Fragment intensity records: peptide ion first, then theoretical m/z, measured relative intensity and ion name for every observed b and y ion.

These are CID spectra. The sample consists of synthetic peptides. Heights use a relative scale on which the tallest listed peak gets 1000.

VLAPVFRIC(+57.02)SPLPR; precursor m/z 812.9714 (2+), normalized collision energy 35
BEGIN PEAKS
[1450.824,185] = b13,
[1412.783,14] = y12,
[1353.771,1000] = b12,
[1341.746,38] = y11,
[1244.693,25] = y10,
[1240.687,38] = b11,
[1145.625,33] = y9,
[1143.634,297] = b10,
[1056.602,178] = b9,
[998.556,42] = y8,
[896.572,87] = b8,
[842.455,881] = y7,
[783.488,338] = b7,
[763.437,97] = y13 2+,
[729.371,595] = y6,
[725.916,32] = b13 2+,
[706.895,373] = y12 2+,
[677.389,117] = b12 2+,
[671.377,696] = y11 2+,
[627.386,51] = b6,
[622.850,53] = y10 2+,
[620.847,59] = b11 2+,
[573.316,73] = y9 2+,
[572.321,30] = b10 2+,
[569.341,342] = y5,
[499.782,49] = y8 2+,
[482.309,390] = y4,
[480.318,36] = b5,
[448.789,11] = b8 2+,
[392.247,12] = b7 2+,
[385.256,41] = y3,
[381.250,59] = b4,
[284.197,62] = b3,
[272.172,177] = y2
END PEAKS

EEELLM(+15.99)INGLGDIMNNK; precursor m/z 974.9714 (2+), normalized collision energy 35
BEGIN PEAKS
[1819.893,24] = y16,
[1802.830,116] = b16,
[1690.850,28] = y15,
[1688.787,174] = b15,
[1574.744,202] = b14,
[1561.808,86] = y14,
[1448.724,363] = y13,
[1443.704,294] = b13,
[1335.640,674] = y12,
[1330.620,171] = b12,
[1215.593,134] = b11,
[1188.604,531] = y11,
[1158.571,315] = b10,
[1075.520,1000] = y10,
[1045.487,195] = b9,
[988.466,119] = b8,
[961.477,737] = y9,
[910.450,895] = y16 2+,
[904.456,421] = y8,
[874.423,531] = b7,
[845.929,222] = y15 2+,
[791.372,886] = y7,
[781.407,269] = y14 2+,
[761.339,319] = b6,
[734.350,274] = y6,
[668.323,104] = y12 2+,
[619.323,239] = y5,
[614.303,298] = b5,
[594.806,57] = y11 2+,
[538.264,57] = y10 2+,
[506.239,367] = y4,
[501.219,153] = b4,
[481.242,60] = y9 2+,
[388.135,81] = b3,
[375.199,249] = y3
END PEAKS

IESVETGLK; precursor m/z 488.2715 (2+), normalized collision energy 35
BEGIN PEAKS
[862.452,78] = y8,
[829.430,9] = b8,
[733.409,1000] = y7,
[716.346,13] = b7,
[659.325,4] = b6,
[646.377,58] = y6,
[558.277,11] = b5,
[547.309,59] = y5,
[431.729,7] = y8 2+,
[429.234,9] = b4,
[418.266,65] = y4,
[367.208,6] = y7 2+,
[330.166,29] = b3,
[317.218,13] = y3,
[274.158,1] = y5 2+,
[260.197,4] = y2,
[243.134,358] = b2,
[209.637,2] = y4 2+,
[147.113,7] = y1
END PEAKS

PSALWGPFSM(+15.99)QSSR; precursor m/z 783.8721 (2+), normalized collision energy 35
BEGIN PEAKS
[1469.684,8] = y13,
[1392.625,9] = b13,
[1382.652,20] = y12,
[1311.615,58] = y11,
[1305.593,10] = b12,
[1218.561,15] = b11,
[1198.531,426] = y10,
[1090.503,10] = b10,
[1012.452,1000] = y9,
[955.430,413] = y8,
[943.467,19] = b9,
[858.377,16] = y7,
[856.435,25] = b8,
[735.346,13] = y13 2+,
[711.309,72] = y6,
[709.367,7] = b7,
[691.830,25] = y12 2+,
[656.311,30] = y11 2+,
[624.277,40] = y5,
[612.314,126] = b6,
[599.769,54] = y10 2+,
[555.293,217] = b5,
[506.729,17] = y9 2+,
[478.219,15] = y8 2+,
[477.242,21] = y4,
[369.213,109] = b4,
[349.183,16] = y3,
[262.151,5] = y2,
[256.129,70] = b3
END PEAKS

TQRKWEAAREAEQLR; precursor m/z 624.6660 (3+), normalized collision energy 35
BEGIN PEAKS
[1486.776,2] = y12,
[1172.602,1] = y10,
[1127.607,1] = b9,
[1043.559,4] = y9,
[972.522,17] = y8,
[971.506,15] = b8,
[901.485,10] = y7,
[900.469,22] = b7,
[849.440,448] = b14 2+,
[829.432,429] = b6,
[821.942,25] = y13 2+,
[792.898,298] = b13 2+,
[745.384,288] = y6,
[743.892,634] = y12 2+,
[728.868,685] = b12 2+,
[700.389,46] = b5,
[679.844,264] = y11 2+,
[664.347,59] = b11 2+,
[616.341,111] = y5,
[586.805,103] = y10 2+,
[564.307,156] = b9 2+,
[545.304,81] = y4,
[522.283,1000] = y9 2+,
[514.310,64] = b4,
[486.765,68] = y8 2+,
[486.257,68] = b8 2+,
[451.246,37] = y7 2+,
[450.738,21] = b7 2+,
[416.262,169] = y3,
[415.219,24] = b6 2+,
[386.215,75] = b3,
[373.196,3] = y6 2+,
[350.698,11] = b5 2+,
[288.203,31] = y2,
[273.156,9] = y4 2+,
[230.114,27] = b2,
[175.119,8] = y1
END PEAKS

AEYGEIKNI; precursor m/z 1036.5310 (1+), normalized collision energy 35
BEGIN PEAKS
[965.494,18] = y8,
[905.436,1000] = b8,
[836.451,884] = y7,
[791.393,209] = b7,
[673.388,129] = y6,
[663.298,801] = b6,
[616.366,30] = y5,
[550.214,394] = b5,
[487.324,310] = y4,
[421.172,74] = b4,
[374.240,326] = y3,
[364.150,42] = b3
END PEAKS

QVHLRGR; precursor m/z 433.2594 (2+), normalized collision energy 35
BEGIN PEAKS
[737.453,47] = y6,
[691.400,420] = b6,
[638.385,388] = y5,
[634.378,117] = b5,
[501.326,280] = y4,
[478.277,21] = b4,
[388.242,155] = y3,
[369.230,238] = y6 2+,
[365.193,196] = b3,
[346.204,221] = b6 2+,
[319.696,1000] = y5 2+,
[251.166,71] = y4 2+,
[239.642,4] = b4 2+,
[232.140,448] = y2,
[228.134,83] = b2,
[175.119,260] = y1
END PEAKS